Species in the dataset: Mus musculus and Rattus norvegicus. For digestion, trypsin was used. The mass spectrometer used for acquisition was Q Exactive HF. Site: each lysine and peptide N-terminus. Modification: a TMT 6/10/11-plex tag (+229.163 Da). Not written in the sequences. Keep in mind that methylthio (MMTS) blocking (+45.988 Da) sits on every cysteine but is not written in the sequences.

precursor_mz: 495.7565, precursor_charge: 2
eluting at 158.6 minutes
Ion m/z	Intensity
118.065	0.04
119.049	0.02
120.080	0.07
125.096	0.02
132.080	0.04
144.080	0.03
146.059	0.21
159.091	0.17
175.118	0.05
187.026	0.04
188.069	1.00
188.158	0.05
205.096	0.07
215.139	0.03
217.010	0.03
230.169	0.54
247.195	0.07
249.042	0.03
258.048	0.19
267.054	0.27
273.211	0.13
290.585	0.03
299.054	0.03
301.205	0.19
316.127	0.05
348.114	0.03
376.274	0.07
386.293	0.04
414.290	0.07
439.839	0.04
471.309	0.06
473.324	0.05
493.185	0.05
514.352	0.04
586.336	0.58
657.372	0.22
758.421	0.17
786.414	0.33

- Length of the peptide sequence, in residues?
  7 amino acid residues.

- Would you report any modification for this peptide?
  Nope.

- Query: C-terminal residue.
  W, tryptophan.

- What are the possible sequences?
    AIGDAEW	99%

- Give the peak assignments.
  W immonium at 159.091 | y1 at 205.096 | intact tag at 230.169 | a1 at 273.211 | b1 at 301.205 | y2-H2O at 316.127 | a2 at 386.293 | b2 at 414.290 | b3 at 471.309 | b4 at 586.336 | b5 at 657.372 | a6 at 758.421 | b6 at 786.414

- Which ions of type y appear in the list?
  y1.

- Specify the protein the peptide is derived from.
  Transcription initiation factor IIA subunit 1 (Gtf2a1, Q99PM3, Mus musculus), residues 372 to 378; number of other genes with the same peptide: 1.